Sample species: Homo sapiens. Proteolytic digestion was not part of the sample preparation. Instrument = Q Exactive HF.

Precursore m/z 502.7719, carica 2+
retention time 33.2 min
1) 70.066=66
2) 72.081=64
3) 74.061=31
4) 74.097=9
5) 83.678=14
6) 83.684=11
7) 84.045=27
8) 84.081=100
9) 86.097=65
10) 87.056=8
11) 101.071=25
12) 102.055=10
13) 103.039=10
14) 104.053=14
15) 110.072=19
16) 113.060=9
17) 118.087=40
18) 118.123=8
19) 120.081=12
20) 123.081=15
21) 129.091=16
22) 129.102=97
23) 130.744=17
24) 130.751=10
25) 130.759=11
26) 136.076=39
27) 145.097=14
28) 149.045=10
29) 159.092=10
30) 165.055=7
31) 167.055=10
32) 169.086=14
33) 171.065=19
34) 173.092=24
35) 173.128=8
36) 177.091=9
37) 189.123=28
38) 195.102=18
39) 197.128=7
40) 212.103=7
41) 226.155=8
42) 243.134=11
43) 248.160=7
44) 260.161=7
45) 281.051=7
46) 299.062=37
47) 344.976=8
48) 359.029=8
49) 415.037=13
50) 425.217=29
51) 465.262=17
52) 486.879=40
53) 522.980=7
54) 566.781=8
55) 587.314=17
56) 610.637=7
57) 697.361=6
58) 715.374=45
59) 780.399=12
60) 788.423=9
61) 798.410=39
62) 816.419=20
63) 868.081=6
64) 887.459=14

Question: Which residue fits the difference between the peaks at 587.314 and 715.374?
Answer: Observed difference: 128.060. Matching residue: glutamine (Q). Residue mass: 128.059.

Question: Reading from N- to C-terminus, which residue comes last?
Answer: The residue is valine (V).

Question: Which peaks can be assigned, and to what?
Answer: 72.081 (imm V); 74.061 (a1); 84.045 (imm E-H2O); 86.097 (imm L/I); 101.071 (imm Q); 102.055 (imm E); 118.087 (y1); 189.123 (y2); 587.314 (b5); 697.361 (b6-H2O); 715.374 (b6); 788.423 (a7); 798.410 (b7-H2O); 816.419 (b7); 887.459 (b8)

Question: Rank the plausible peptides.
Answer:
#1 TSREIQTAV	98%

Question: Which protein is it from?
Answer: Histone H2B type 1-D (H2BC5, P58876), residues 91 to 99 (shared; other genes: 12).

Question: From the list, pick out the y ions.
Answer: y1 and y2.